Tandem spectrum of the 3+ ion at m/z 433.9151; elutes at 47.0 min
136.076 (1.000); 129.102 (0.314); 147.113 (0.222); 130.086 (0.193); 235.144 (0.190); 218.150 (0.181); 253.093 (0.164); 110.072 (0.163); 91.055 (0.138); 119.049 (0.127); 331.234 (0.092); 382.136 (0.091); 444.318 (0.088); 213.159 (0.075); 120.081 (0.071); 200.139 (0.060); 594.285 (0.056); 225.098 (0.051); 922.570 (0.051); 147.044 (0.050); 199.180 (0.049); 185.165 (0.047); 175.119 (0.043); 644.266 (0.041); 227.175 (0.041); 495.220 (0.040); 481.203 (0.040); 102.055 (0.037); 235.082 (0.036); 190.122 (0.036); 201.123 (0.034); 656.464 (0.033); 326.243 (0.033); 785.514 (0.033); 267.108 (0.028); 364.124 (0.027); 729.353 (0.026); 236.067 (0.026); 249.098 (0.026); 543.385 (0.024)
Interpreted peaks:
  147.11 y1
  218.15 y2
  331.23 y3
  444.32 y4
  543.39 y5
  656.46 y6
  785.51 y7
  922.57 y8
  644.27 b5
  129.10 y1-18
  130.09 y1-17
  200.14 y2-18
  201.12 y2-17
  235.14 a2
  185.17 int(IV-28)
  199.18 int(LL-28)
  213.16 int(IV)
  225.10 int(DH-28)
  227.18 int(LL)
  249.10 int(HE-18)
  253.09 int(DH)
  267.11 int(HE)
  326.24 int(IVL)
  364.12 int(DHE-18)
  382.14 int(DHE)
  481.20 int(VDHE)
  495.22 int(DHEI)
  102.06 imm(E)
  110.07 imm(H)
  136.08 imm(Y)
Peptide candidates:
1. YVDHEIVLLAK (very strong, 99%)
Modifications: none
Theoretical neutral mass: 1298.7234 Da
Precursor mass error: +0.0 ppm
Intensity explained: 85%
Backbone bonds with an ion: 8 of 10
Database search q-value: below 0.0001
Protein: Uncharacterized protein (BG04_778, A0A0B6AS13)
Neutral mass: 1298.723 Da
Order not shown by the fragments: Y1-D3

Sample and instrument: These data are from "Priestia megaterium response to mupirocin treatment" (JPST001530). Sample: Priestia megaterium NBRC 15308 = ATCC 14581. The study examines the expression of two isoleucyl-tRNA synthetase genes (ileS1, constitutive; ileS2, stress-induced and conferring mupirocin resistance) in Priestia megaterium. Cells were grown under control conditions and with mupirocin, and their proteomes were analysed. Sample conditions: strain: NBRC 15308 (ATCC 14581). Digestion of the proteins employed trypsin. What were the spectra measured on? Q Exactive.